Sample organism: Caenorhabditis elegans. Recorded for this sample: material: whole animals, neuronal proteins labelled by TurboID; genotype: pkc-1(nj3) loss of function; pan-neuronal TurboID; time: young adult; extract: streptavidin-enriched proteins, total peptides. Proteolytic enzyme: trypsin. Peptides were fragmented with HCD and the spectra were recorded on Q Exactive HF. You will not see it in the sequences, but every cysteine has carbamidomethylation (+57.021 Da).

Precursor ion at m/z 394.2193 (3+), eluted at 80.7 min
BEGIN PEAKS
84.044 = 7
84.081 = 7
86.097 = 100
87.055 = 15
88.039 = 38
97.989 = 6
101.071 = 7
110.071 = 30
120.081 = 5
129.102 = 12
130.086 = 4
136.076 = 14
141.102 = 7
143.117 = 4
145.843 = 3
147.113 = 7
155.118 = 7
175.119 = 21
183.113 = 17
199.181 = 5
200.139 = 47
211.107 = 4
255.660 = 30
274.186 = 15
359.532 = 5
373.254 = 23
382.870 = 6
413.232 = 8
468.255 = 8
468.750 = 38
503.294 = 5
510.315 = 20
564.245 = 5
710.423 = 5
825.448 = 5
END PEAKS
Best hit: NLQDSLHVVR
Confidence: 0.99
Molecular formula: C50H85N17O16
Calculated mass: 1179.6360 Da
Precursor mass error: +0.0 ppm
Bond coverage: 6 of 9
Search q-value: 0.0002
Protein: T-complex protein 1 subunit gamma (cct-3, Q9N4J8)
Protein's organism: Caenorhabditis elegans
Precursor neutral mass: 1179.636 Da
Order not shown by the fragments: N1-Q3, S5-L6
Assignments:
- 84.04: immonium Q-NH3
- 86.10: immonium L/I
- 87.06: a1
- 88.04: immonium D
- 101.07: immonium Q
- 110.07: immonium H
- 175.12: y1
- 200.14: a2
- 211.11: b2-NH3
- 255.66: y4++
- 274.19: y2
- 373.25: y3
- 413.23: y7++
- 468.26: y8-H2O++
- 468.75: y8-NH3++
- 510.32: y4
- 710.42: y6
- 825.45: y7